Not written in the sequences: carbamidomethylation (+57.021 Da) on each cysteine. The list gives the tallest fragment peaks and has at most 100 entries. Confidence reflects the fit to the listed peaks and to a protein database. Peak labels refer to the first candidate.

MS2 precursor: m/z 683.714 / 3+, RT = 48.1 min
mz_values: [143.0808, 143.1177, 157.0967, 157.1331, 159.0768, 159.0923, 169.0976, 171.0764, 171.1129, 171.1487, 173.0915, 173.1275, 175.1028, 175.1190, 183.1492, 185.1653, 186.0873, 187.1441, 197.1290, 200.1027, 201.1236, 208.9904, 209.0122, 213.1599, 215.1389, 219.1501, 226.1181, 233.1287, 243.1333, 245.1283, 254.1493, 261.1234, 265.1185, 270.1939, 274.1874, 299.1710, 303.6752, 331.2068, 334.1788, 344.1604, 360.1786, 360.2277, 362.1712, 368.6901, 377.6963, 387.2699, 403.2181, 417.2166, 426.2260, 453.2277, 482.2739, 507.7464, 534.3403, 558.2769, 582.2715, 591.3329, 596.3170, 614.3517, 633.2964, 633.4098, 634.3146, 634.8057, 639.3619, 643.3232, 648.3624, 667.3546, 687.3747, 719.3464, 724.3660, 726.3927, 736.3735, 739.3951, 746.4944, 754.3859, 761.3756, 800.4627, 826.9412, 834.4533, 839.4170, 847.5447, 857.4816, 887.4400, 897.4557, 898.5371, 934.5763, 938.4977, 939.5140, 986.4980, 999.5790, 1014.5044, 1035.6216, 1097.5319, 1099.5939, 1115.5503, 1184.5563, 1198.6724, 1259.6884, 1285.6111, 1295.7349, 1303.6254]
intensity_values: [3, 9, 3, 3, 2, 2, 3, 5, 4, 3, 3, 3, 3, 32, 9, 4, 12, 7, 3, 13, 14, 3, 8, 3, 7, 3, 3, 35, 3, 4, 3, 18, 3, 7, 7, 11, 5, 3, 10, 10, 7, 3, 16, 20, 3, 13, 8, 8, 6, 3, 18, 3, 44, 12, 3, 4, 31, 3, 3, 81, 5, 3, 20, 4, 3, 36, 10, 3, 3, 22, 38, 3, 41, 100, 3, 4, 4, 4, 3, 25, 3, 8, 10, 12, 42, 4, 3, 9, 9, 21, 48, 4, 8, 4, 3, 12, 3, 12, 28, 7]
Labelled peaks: 175.1190 y1+ +R; 274.1874 y2+ +V; 387.2699 y3+ +L; 534.3403 y4+ +F; 633.4098 y5+ +V; 746.4944 y6+ +I; 847.5447 y7+ +T; 934.5763 y8+ +S; 1035.6216 y9+ +T; 1198.6724 y10+ +Y; 1295.7349 y11+ +P; 270.1939 b2+ +RL; 482.2739 b4+ +PD; 596.3170 b5+ +N; 667.3546 b6+ +A; 334.1788 b6++; 754.3859 b7+ +S; 377.6963 b7++; 426.2260 b8++ +P; 1014.5044 b9+ +Y; 1115.5503 b10+ +T; 558.2769 b10++; 1303.6254 b12+ +ST; 591.3329 y10-NH3++; 639.3619 y11-H2O++; 938.4977 y17-NH3++; 233.1287 b4-NH3++; 736.3735 b7-H2O+; 368.6901 b7-H2O++; 417.2166 b8-H2O++; 1097.5319 b10-H2O+; 1184.5563 b11-H2O+; 1285.6111 b12-H2O+; 643.3232 b12-H2O++; 726.3927 a7+; 159.0768 AS internal; 185.1653 IV-CO internal; 186.0873 NA internal; 187.1441 TI-CO internal; 197.1290 TI-H2O internal; 213.1599 IV internal; 215.1389 TI internal; 261.1234 PY internal; 265.1185 YT internal; 344.1604 PYT-H2O internal; 360.2277 IVF internal; 362.1712 PYT internal; 403.2181 TSTI internal
Candidates:
1. RLPDNASPYTSTIVFLVR - 0.99
Chemical formula: C93H149N25O27
Share of listed intensity explained: 78%
Bonds covered: 15 of 17

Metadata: The sample was obtained from Burkholderia sp. H5.7(2011). Sample conditions: strain: SRS-46; genome: SAMN08567954; material: cells; treatment: uranyl nitrate; dose: 1000 µM uranium; time: 1 day; medium: 4 M medium with 0.04% yeast extract. The proteins underwent trypsin digestion. Data were collected on Q Exactive.